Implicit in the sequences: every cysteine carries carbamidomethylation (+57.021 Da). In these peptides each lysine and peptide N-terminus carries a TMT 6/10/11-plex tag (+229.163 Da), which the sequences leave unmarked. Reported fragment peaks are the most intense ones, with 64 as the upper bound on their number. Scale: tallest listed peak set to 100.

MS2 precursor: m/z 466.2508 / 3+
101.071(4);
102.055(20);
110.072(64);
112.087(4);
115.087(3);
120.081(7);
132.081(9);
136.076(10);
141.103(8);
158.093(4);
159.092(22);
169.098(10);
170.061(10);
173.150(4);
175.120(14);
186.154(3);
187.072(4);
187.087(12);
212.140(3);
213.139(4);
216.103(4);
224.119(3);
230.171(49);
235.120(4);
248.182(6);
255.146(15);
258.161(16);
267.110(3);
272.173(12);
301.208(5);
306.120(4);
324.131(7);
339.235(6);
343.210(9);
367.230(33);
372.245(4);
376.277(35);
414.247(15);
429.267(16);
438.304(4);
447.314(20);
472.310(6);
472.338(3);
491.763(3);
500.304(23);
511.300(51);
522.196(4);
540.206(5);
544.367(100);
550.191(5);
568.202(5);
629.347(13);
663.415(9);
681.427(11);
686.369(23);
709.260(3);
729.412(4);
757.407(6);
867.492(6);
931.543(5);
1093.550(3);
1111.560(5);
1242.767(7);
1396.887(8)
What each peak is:
imm E 102.055
imm R-NH3 112.087
y1-NH3+ 158.093
y1+ 175.120
cleaved tag 230.171
y2-NH3+ 255.146
y2+ 272.173
b1+ 301.208
y3+ 343.210
b2+ 372.245
y4+ 414.247
b3+ 429.267
a4+ 472.310
b4+ 500.304
y5+ 511.300
b5+ 629.347
b6+ 686.369
a7+ 729.412
b7+ 757.407
Peptide call: AAGAEGAEPAAPR (confident)
Modifications: only the fixed ones | Calculated mass: 1395.7309 Da | Error: -0.3 ppm | Share of listed intensity explained: 37% | Bond coverage: 12 of 12 | From protein: Isoform 2 of NHS-like protein 3 (NHSL3, Q9P206-2) | Protein positions: 50-62 | Neutral mass: 1395.731 Da | Order not shown by the fragments: none

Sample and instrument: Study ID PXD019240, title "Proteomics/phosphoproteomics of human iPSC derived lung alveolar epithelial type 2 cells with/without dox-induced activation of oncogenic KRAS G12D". The sample derives from Homo sapiens. Sample details: strain: iPSC line with NKX2-1 GFP and SFTPC tdTomato reporters; material: iPSC-derived alveolar epithelial type 2 cells; genotype: doxycycline-inducible KRAS G12D in AAVS1; extract: whole proteome; tmt mix: doxycycline vs vehicle. The digestion used trypsin. The measurements were made on Q Exactive HF-X. The peak lists were processed by MaxQuant, which moves fragments of known charge to their 1+ m/z.